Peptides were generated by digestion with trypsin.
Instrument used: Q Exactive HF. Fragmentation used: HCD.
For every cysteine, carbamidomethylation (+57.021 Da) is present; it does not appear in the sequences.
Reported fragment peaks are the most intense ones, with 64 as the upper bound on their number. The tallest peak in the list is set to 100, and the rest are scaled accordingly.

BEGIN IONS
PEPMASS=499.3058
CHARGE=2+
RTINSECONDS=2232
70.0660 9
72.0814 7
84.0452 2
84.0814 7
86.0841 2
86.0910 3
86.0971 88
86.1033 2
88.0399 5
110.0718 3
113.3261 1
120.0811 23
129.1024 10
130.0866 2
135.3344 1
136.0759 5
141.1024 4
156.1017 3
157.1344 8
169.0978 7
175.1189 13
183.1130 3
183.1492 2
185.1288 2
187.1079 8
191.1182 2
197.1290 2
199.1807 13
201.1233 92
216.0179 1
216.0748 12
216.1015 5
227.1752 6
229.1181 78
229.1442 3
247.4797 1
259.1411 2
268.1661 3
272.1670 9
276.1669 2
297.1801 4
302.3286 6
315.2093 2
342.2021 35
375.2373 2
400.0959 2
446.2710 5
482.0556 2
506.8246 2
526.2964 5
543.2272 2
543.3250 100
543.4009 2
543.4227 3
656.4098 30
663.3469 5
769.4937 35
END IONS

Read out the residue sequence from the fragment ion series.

Precursor neutral mass is 996.597 Da (m/z 499.3058, charge state 2+).

Stepping through the y ions from the C-terminus, beginning from water plus a proton (19.018):
y1 175.1189: +156.1011 = R
y2 276.1669: +101.0480 = T
y3 375.2373: +99.0704 = V
y4 446.2710: +71.0337 = A
y5 543.3250: +97.0540 = P
y6 656.4098: +113.0848 = L/I
y7 769.4937: +113.0839 = L/I
Taking the last y ion from MH+ leaves 228.11 = a gap consistent with D + L/I, or E + V, or M + P

b series from the N-terminal end, starting value H+ (1.007):
b2 229.1181: +228.1108 = a gap consistent with D + L/I, or E + V, or M + P
b3 342.2021: +113.0840 = L/I

The steps fix [228.1108 Da]LLPAVTR, where a mass stands for residues that they leave open. L = Leu or Ile.

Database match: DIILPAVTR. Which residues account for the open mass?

DI weighs 228.111, for the gap of 228.1108.
The peptide's calculated mass is 996.597 Da.

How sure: near certain
Matched peaks: 175.1189 y1, 276.1669 y2, 375.2373 y3, 446.2710 y4, 543.3250 y5, 272.1670 y5^2+, 656.4098 y6, 769.4937 y7, 229.1181 b2, 342.2021 b3, 259.1411 y2-NH3, 526.2964 y5-NH3, 88.0399 a1, 201.1233 a2, 141.1024 int(PA-CO), 169.0978 int(PA), 199.1807 int(II-CO), 227.1752 int(II), 268.1661 int(PAV), 70.0660 P immonium, 72.0814 V immonium, 86.0971 L/I immonium